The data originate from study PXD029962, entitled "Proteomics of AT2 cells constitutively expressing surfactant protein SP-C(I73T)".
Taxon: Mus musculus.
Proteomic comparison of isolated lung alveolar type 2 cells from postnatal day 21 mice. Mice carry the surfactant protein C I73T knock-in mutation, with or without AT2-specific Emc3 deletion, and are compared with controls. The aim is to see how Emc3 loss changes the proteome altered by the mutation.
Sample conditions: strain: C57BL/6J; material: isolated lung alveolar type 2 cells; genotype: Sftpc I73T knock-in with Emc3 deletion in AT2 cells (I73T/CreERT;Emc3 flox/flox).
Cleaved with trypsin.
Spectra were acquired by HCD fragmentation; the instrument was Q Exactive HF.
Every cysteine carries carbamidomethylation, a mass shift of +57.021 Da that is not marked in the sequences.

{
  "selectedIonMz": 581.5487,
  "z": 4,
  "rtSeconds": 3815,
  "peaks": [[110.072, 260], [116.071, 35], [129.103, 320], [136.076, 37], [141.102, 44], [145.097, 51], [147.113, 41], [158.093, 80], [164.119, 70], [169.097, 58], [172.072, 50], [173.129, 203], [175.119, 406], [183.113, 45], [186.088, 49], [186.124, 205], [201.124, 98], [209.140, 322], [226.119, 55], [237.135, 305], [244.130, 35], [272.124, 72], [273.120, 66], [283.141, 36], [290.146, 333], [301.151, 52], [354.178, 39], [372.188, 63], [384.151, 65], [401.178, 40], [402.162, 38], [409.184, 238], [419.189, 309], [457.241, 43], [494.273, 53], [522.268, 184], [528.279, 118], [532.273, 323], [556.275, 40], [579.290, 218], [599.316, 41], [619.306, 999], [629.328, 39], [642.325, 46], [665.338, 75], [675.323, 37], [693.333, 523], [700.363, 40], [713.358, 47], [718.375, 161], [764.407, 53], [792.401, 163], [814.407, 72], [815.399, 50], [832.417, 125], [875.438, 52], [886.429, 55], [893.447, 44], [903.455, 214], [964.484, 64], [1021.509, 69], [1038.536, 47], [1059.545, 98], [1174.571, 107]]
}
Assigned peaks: 110.07 (H immonium), 158.09 (y1-NH3), 172.07 (GN internal), 173.13 (VT-CO internal), 175.12 (y1), 183.11 (VT-H2O internal), 186.09 (AN internal), 186.12 (GK internal), 201.12 (VT internal), 209.14 (a2), 237.14 (b2), 244.13 (KD internal), 272.12 (VGD internal), 273.12 (y2-NH3), 290.15 (y2), 301.15 (y5-H2O++), 372.19 (GNVT internal), 401.18 (y3-H2O), 402.16 (y3-NH3), 409.18 (b4), 419.19 (y3), 494.27 (a5), 522.27 (b5), 532.27 (y4), 579.29 (b6), 619.31 (y5), 665.34 (a7), 675.32 (b7-H2O), 693.33 (b7), 700.36 (y6-H2O), 718.38 (y6), 764.41 (a8), 792.40 (b8), 814.41 (y7-H2O), 832.42 (y7), 875.44 (b9-H2O), 886.43 (y8-NH3), 893.45 (b9), 903.46 (y8), 964.48 (b10), 1021.51 (b11), 1059.55 (y10), 1174.57 (y11)
Possible sequences:
1) HVGDLGNVTAGKDGVANVSIEDR (confidence 99%)
Mods: none
Formula: C96H159N31O36
Monoisotopic mass: 2322.1564 Da
Backbone bonds with an ion: 19 of 22
Order taken from the database: H1-V2, G3-D4, G14-V15